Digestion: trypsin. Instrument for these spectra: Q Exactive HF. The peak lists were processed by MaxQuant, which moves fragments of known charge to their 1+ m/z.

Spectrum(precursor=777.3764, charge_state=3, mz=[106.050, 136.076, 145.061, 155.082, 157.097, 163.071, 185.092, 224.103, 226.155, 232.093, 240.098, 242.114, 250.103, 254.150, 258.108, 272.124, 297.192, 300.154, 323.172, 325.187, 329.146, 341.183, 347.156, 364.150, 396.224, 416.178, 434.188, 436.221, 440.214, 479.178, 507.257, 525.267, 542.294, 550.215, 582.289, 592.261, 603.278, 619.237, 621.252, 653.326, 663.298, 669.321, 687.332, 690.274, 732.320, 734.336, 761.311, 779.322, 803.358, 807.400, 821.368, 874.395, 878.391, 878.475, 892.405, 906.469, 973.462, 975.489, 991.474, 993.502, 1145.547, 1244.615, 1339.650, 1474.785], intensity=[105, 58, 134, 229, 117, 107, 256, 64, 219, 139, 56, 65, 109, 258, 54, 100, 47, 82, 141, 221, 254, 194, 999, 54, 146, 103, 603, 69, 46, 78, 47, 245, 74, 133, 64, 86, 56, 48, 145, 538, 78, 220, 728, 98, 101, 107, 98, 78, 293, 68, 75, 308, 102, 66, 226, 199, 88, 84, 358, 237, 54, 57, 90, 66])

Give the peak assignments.
106.050 [y1], 136.076 [Y immonium], 145.061 [y2-18], 155.082 [internal PG], 157.097 [internal GV], 163.071 [y2], 185.092 [internal SP], 224.103 [internal PSG-18], 232.093 [y3-18], 240.098 [internal EQ-18], 242.114 [internal PSG], 250.103 [y3], 254.150 [internal VPG], 258.108 [internal EQ], 272.124 [internal EAA], 300.154 [b3], 325.187 [internal AVPG], 329.146 [y4-18], 341.183 [internal PGVS], 347.156 [y4], 364.150 [internal YEA], 396.224 [internal PGVAA], 416.178 [y5-18], 434.188 [y5], 479.178 [internal ADYE], 525.267 [internal PGVAAE], 592.261 [b5], 663.298 [b6], 669.321 [y8-18], 687.332 [y8], 734.336 [b7], 803.358 [b8-18], 821.368 [b8], 874.395 [b9-18], 892.405 [b9], 973.462 [b10-18], 991.474 [b10], 1145.547 [b12], 1244.615 [b13], 1339.650 [y15]

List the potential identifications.
IADYEAASAVPGVAAEQPGVSPSGS
Reliability: 99%
Alternative assignments: none found